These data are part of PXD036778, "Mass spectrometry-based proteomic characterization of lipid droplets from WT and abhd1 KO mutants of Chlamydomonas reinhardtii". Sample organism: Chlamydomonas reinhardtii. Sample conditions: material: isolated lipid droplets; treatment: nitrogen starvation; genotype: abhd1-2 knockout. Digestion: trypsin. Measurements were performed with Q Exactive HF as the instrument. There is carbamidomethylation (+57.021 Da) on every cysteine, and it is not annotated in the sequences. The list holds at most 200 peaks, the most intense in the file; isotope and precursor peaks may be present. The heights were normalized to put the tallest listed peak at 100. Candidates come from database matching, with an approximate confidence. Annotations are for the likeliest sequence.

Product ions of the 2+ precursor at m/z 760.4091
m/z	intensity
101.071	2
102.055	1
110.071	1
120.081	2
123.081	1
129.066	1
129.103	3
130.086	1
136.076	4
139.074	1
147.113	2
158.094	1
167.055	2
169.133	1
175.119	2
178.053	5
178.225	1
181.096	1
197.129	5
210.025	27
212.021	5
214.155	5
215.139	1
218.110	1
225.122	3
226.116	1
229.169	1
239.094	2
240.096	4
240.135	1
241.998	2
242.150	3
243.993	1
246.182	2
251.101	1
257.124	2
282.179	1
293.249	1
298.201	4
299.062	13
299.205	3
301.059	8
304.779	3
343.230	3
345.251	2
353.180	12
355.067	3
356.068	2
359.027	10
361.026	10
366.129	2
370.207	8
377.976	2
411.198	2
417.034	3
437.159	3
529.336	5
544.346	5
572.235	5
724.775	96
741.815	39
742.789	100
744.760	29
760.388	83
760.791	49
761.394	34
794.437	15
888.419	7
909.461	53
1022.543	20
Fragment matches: 101.071 is a1; 129.103 is y1-H2O; 130.086 is y1-NH3; 136.076 is imm. Y; 147.113 is y1; 214.155 is a2; 225.122 is b2-NH3; 242.150 is b2; 246.182 is y2; 345.251 is y3; 353.180 is b3-NH3; 366.129 is internal DSY; 370.207 is b3; 544.346 is y5; 794.437 is y7; 909.461 is y8; 1022.543 is y9
Top candidate: QLQQIDSYAQVVK (99%)
Modifications: none
Calculated monoisotopic mass: 1518.8042 Da
Precursor mass error: -0.4 ppm
Bond coverage: 9 of 12
Source protein: Dynamin N-terminal domain-containing protein (CHLRE_12g557250v5, A8JGY8)
Position in protein: 418-430